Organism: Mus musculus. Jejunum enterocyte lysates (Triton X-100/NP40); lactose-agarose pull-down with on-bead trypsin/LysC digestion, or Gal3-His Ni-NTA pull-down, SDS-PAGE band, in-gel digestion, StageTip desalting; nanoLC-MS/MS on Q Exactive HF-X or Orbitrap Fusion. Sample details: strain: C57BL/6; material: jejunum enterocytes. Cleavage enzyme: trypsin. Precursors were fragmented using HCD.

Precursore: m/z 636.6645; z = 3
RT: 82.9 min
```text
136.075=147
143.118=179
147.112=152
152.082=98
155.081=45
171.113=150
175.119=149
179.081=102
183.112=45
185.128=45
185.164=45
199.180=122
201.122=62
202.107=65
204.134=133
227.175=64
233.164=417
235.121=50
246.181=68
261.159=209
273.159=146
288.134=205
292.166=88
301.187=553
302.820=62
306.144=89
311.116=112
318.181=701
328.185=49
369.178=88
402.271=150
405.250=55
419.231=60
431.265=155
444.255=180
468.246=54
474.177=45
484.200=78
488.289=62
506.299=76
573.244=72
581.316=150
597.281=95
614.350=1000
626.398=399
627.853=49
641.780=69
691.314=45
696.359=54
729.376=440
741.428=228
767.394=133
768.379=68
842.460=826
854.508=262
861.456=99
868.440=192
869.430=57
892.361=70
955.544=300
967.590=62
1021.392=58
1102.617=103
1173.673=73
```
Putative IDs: {"[Delta:H(2)C(2)]-HM[Oxidation]YVFGDFKDVLIPGK": 0.35, "none of these": 0.65}
Peaks accounted for: {"y1": 147.112, "y2": 204.134, "y3": 301.187, "b2": 311.116, "b3": 474.177, "b4": 573.244, "b7": 892.361, "b10^2": 641.780, "b11^2": 691.314, "Imm-Y": 136.075}